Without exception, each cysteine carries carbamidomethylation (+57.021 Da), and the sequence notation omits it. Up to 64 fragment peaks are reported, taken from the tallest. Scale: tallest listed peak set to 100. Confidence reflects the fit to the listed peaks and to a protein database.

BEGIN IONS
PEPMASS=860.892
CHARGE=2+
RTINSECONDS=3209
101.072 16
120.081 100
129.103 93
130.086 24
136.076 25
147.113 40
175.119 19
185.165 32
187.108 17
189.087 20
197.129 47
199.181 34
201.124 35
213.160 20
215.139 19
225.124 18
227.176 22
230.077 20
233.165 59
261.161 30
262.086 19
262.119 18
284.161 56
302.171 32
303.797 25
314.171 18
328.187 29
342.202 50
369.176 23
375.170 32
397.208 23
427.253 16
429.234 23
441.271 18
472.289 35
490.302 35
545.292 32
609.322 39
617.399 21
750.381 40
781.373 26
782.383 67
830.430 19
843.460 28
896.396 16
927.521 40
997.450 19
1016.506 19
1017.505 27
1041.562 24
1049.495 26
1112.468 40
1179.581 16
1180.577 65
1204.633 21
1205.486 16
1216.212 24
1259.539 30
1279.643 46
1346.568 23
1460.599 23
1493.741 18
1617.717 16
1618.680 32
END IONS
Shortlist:
  IFNSFDTDGN[+0.9840]GYIEK: very strong
Modified residues: deamidation on N10
Formula: C77H109N17O28
Calculated mass: 1719.7628 Da
Matched intensity: 31%
Cleavages seen: 8 of 14
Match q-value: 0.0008
Source protein: Calbindin-32-like isoform X1 (LOC116306424, A0A6P8J2P9)
Order not shown by the fragments: I1-F2, F5-D6, G9-N10, G11-E14
Ions assigned: 120.081 -> imm. F; 129.103 -> y1-H2O; 130.086 -> y1-NH3; 136.076 -> imm. Y; 147.113 -> y1; 230.077 -> internal GN[+0.9840]G; 233.165 -> a2; 261.161 -> b2; 609.322 -> y5; 781.373 -> y7; 896.396 -> y8; 997.450 -> y9; 1112.468 -> b10; 1259.539 -> y11; 1346.568 -> y12; 1460.599 -> y13

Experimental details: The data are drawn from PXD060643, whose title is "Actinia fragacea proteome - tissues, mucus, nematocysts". organism=Actinia fragacea. The sample: extract: SDT buffer protein extract, trypsin digest. Proteins were cut into peptides with trypsin. Acquired on Q Exactive HF with HCD.